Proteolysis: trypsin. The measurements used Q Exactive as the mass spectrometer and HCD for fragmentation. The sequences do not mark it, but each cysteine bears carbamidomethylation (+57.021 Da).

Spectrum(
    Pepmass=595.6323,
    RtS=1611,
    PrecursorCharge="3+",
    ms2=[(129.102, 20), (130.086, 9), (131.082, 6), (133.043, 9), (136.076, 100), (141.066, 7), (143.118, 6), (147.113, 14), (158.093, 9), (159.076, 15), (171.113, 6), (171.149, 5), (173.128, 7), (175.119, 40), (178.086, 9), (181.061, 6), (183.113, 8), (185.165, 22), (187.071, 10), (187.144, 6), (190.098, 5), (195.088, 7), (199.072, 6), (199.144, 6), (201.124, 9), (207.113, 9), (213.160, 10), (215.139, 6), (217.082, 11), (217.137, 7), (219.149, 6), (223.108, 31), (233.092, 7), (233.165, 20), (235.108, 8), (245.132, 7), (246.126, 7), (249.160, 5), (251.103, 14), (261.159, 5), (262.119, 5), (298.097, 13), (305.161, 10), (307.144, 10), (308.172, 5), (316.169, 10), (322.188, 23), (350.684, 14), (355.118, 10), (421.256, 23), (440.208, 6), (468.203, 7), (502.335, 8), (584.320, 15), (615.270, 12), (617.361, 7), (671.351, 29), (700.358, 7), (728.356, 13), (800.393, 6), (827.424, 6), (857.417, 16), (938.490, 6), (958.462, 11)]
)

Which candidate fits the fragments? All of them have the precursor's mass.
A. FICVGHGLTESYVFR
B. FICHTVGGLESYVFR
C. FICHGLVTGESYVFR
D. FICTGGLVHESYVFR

Candidate C.

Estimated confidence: confident
Identified fragments: TG-CO internal 131.082 | immonium C(cam) 133.043 | immonium Y 136.076 | TG-H2O internal 141.066 | GL-CO internal 143.118 | y1-NH3 158.093 | TG internal 159.076 | GL internal 171.113 | VT-CO internal 173.128 | y1 175.119 | VT-H2O internal 183.113 | LV-CO internal 185.165 | GE internal 187.071 | HG internal 195.088 | ES-H2O internal 199.072 | VT internal 201.124 | LV internal 213.160 | ES internal 217.082 | SY-CO internal 223.108 | SY-H2O internal 233.092 | a2 233.165 | SY internal 251.103 | b2 261.159 | CH internal 298.097 | y2-NH3 305.161 | HGL internal 308.172 | y2 322.188 | CHG internal 355.118 | y3 421.256 | ICHG internal 468.203 | y4 584.320 | b5 615.270 | y5 671.351 | a6 700.358 | b6 728.356 | y6 800.393 | b7 827.424 | y7 857.417 | y8 958.462